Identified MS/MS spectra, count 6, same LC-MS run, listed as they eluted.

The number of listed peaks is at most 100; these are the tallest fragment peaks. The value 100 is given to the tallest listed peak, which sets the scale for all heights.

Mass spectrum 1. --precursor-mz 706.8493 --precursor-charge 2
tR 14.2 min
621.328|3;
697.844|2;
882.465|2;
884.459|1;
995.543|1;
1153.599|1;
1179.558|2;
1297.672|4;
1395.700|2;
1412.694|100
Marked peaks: 882.47 y7+, 995.54 y8+, 1153.60 y10+, 1297.67 y12+, 1179.56 b11+, 621.33 y5-H2O+, 697.84 precursor-H2O++, 1412.69 precursor+
Sequences that fit:
1) DGSGTIDKYELSK - 0.90
Intensity explained: 97%
Taxon: Phytophthora nicotianae
Order not shown by the fragments: G2-S3, G4-T5, D7-L11, S12-K13

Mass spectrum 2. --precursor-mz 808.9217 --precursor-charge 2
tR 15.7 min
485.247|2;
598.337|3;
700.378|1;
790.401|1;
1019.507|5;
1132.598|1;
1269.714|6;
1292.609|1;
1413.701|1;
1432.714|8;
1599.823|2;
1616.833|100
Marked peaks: 790.40 y7+, 1019.51 y9+, 1132.60 y10+, 1432.71 y12+, 485.25 b4+, 598.34 b5+, 1413.70 b12+, 1616.83 precursor+
Sequences that fit:
1) AIYHITQDETIQGK - 0.90
Intensity explained: 92%
Order not shown by the fragments: A1-I2, Y3-H4, T6-Q7, D8-Q12, G13-K14

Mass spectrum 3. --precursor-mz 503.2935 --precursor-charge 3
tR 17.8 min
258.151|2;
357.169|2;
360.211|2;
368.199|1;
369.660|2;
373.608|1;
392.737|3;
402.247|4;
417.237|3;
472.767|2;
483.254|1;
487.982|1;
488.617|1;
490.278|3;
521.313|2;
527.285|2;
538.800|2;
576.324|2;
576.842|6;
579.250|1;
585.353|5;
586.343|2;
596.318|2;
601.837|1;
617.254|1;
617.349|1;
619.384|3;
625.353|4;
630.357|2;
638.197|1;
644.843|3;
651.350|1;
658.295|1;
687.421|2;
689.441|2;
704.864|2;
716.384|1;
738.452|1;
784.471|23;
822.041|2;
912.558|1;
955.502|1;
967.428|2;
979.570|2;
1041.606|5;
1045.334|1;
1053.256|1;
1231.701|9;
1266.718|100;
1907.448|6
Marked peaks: 402.25 y3+, 687.42 y6+, 784.47 y7+, 392.74 y7++, 912.56 y8+, 1041.61 y9+, 521.31 y9++, 1266.72 y11+, 576.32 y10-H2O++, 625.35 y11-NH3++, 601.84 b12-NH3++, 483.25 PQEK internal, 651.35 PQEKPA internal
Sequences that fit:
1) AGIPQEKPALTINR - 0.90
Intensity explained: 64%
Order not shown by the fragments: A1-I3, P4-Q5, A9-T11, I12-R14

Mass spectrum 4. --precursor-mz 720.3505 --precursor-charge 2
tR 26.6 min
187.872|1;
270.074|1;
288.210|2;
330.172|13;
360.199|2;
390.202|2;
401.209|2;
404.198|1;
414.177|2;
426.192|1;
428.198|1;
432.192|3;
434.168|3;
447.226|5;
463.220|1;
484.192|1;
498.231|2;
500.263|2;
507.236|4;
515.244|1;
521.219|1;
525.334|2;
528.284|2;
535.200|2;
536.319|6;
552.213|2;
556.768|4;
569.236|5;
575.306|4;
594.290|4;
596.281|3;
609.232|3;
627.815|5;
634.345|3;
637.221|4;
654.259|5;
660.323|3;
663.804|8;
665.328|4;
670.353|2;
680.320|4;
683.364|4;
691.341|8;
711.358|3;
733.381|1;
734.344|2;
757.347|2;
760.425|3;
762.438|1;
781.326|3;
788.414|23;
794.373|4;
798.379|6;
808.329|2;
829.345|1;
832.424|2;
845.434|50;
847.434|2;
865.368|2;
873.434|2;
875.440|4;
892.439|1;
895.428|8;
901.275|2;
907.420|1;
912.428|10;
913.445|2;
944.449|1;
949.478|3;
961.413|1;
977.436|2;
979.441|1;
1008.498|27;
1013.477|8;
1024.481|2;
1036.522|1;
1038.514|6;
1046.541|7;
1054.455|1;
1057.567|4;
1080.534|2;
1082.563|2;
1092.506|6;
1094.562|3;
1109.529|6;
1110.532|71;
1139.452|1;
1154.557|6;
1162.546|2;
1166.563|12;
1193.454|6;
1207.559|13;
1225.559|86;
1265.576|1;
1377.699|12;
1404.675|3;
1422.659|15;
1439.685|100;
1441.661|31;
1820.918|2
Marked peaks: 536.32 y4+, 683.36 y5+, 798.38 y6+, 912.43 y7+, 1013.48 y8+, 507.24 y8++, 1110.53 y9+, 1225.56 y10+, 330.17 b3+, 757.35 b7+, 1265.58 b11+, 949.48 y8-CH4SO+, 498.23 y8-H2O++, 1092.51 y9-H2O+, 1207.56 y10-H2O+, 1439.69 precursor+
Sequences that fit:
1) TLDPTNDM[Oxidation]TFLR - 0.99
Intensity explained: 46%
Order not shown by the fragments: T1-L2, T9-L11

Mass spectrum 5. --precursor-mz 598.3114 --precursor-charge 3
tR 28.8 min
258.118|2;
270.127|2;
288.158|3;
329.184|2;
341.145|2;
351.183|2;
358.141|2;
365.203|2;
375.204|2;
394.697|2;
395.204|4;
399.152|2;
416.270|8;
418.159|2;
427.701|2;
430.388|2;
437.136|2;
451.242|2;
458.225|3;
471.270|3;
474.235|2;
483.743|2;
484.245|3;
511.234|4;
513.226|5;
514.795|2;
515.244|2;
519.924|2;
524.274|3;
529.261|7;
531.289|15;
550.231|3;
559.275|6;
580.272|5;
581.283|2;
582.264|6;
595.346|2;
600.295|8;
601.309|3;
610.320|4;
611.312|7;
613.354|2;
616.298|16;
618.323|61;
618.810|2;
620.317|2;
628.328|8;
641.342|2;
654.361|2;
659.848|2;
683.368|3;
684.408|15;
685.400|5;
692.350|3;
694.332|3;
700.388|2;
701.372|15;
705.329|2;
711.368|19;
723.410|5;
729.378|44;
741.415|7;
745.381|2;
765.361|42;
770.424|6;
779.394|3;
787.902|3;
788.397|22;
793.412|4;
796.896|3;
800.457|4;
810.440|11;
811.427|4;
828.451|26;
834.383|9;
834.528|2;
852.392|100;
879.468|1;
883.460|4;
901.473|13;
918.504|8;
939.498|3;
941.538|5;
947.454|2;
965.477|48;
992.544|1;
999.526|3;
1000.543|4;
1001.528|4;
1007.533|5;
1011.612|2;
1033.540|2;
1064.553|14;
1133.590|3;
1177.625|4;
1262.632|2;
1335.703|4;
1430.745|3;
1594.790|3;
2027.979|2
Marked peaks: 416.27 y4+, 531.29 y5+, 618.32 y6+, 765.36 y7+, 852.39 y8+, 965.48 y9+, 1064.55 y10+, 1177.63 y11+, 1335.70 y13+, 796.90 y15++, 329.18 b3+, 458.23 b4+, 559.28 b5+, 616.30 b6+, 729.38 b7+, 828.45 b8+, 941.54 b9+, 1262.63 b12+, 834.38 y8-H2O+, 901.47 y9-CH4SO+, 947.45 y9-H2O+, 474.24 y9-H2O++, 1000.54 y10-CH4SO+, 659.85 y13-NH3++, 787.90 y15-H2O++, 788.40 y15-NH3++, 711.37 b7-H2O+, 810.44 b8-H2O+, 811.43 b8-NH3+, 800.46 a8+, 437.14 SM[Oxidation]SD internal
Sequences that fit:
1) SLQETGIVLSM[Oxidation]SDGIAR - 0.99
Intensity explained: 68%
Taxon: Phytophthora nicotianae
Order not shown by the fragments: S1-L2, G14-R17

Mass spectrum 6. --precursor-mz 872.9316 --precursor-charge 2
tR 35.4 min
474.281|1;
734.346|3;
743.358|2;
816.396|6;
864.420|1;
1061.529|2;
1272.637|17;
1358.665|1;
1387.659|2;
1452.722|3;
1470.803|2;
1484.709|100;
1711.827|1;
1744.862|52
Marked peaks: 474.28 y3+, 1061.53 y8+, 1272.64 y10+, 1387.66 y11+, 1484.71 y12+, 816.40 y13++, 734.35 y12-NH3++, 864.42 precursor-NH3++, 1744.86 precursor+
Sequences that fit:
1) LFPDPNESEIEWLR - 0.90
Intensity explained: 95%
Order not shown by the fragments: P5-N6, E7-E11, W12-R14

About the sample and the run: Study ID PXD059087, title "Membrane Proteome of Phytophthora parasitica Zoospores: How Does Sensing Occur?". Source organism: Phytophthora nicotianae. The sample: material: zoospore flagella membrane fraction; time: zoospore stage; medium: V8 liquid medium, then 2% water agar for 7 days, zoospores released in water; extract: membrane-enriched (Mem-PER), SDS-PAGE gel band in-gel tryptic digest. Proteins were digested with trypsin. Acquired on timsTOF Pro.